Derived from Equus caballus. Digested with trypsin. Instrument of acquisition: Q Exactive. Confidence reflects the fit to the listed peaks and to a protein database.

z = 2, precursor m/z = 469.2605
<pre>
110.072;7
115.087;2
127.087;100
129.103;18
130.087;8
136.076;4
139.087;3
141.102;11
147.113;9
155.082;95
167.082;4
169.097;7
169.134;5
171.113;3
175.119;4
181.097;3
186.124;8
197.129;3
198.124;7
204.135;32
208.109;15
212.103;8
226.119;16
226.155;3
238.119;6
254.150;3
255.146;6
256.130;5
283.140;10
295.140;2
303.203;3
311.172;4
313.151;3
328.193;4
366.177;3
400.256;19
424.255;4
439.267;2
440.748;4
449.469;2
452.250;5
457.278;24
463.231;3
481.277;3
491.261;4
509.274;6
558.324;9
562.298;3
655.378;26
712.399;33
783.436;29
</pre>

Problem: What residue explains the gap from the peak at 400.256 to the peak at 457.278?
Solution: The match is glycine (G): gap 57.022, residue mass 57.021.

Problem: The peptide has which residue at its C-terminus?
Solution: Lysine, i.e. K.

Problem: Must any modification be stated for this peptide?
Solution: No modifications to list.

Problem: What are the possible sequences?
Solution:
1) GPAGPTGPVGK [0.99]

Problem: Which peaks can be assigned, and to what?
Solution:
a2	127.087
y1-H2O	129.103
y1-NH3	130.087
internal PA-CO	141.102
y1	147.113
b2	155.082
internal PA	169.097
internal PV-CO	169.134
y2-H2O	186.124
internal PV	197.129
a3	198.124
y2	204.135
b3-H2O	208.109
b3	226.119
internal GPT-H2O	238.119
internal GPV	254.150
a4	255.146
internal GPT	256.130
b4	283.140
y3	303.203
internal GPVG	311.172
internal GPTG	313.151
y7^2+	328.193
y4	400.256
y10^2+	440.748
internal PTGPV	452.250
y5	457.278
b6-H2O	463.231
internal PTGPVG	509.274
y6	558.324
y7	655.378
y8	712.399
y9	783.436

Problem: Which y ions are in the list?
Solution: y1, y2, y3, y4, y5, y6, y7, y8, y9 and y10.